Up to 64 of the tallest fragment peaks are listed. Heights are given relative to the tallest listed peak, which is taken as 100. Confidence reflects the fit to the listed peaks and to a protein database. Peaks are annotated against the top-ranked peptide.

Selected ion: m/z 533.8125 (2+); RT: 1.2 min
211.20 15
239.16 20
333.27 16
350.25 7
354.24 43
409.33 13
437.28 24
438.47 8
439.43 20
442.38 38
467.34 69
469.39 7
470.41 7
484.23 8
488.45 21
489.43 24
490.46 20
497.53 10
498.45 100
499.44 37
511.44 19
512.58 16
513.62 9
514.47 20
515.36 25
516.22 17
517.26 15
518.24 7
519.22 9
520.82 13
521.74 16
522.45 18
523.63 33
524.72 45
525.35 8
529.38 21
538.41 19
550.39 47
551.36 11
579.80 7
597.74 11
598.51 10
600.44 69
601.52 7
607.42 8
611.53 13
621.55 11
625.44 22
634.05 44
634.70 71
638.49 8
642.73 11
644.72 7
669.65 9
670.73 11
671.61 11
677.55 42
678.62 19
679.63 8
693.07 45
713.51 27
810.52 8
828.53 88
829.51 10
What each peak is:
442.38	y(4)
529.38	y(5)
600.44	y(6)
713.51	y(7)
828.53	y(8)
239.16	b(2)
354.24	b(3)
467.34	b(4)
538.41	b(5)
625.44	b(6)
810.52	y(8)-H2O
607.42	b(6)-H2O
211.20	a(2)
439.43	a(4)
524.72	prec-H2O^2
601.52	y(6) isotope
829.51	y(8) isotope
Call: [Delta:H(2)C(2)]-VLDLASPIGR - 75%

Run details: Digestion was done with trypsin. Analysis was carried out on LTQ Orbitrap Velos. Fragments were measured at unit resolution, so match them within 0.5 m/z.